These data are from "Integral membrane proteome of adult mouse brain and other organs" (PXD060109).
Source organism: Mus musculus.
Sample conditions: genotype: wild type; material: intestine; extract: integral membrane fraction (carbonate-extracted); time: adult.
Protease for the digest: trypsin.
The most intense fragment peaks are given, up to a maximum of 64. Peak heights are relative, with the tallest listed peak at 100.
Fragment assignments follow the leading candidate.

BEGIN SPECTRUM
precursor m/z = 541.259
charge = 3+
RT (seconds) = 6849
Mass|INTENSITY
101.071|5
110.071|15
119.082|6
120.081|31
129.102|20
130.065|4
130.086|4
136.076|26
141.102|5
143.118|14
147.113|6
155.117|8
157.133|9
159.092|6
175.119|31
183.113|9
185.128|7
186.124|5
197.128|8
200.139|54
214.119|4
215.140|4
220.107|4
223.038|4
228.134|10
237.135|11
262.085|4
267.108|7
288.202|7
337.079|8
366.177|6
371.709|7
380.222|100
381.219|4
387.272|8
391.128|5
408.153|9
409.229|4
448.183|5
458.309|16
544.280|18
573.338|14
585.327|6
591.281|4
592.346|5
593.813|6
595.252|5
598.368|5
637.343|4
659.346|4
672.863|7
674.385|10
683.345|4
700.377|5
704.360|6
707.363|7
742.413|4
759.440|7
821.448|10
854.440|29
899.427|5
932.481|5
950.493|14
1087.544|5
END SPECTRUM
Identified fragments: 175.119 is y1, 288.202 is y2, 387.272 is y3, 458.309 is y4, 573.338 is y5, 674.385 is y6, 821.448 is y7, 950.493 is y8, 1087.544 is y9, 544.280 is y9++, 593.813 is y10++, 700.377 is y12++, 223.038 is b2, 337.079 is b3, 932.481 is y8-H2O, 366.177 is int(VHE), 110.071 is imm(H), 120.081 is imm(F)
Possible identities:
  AC[Trioxidation]NVVHEFTDAVIR, 90%
Share of listed intensity explained: 31%
Cleavages seen: 12 of 13
Protein match: Leukotriene-B4 omega-hydroxylase 3 (Cyp4f14, Q9EP75)
Organism: Mus musculus
Measured neutral mass: 1620.755 Da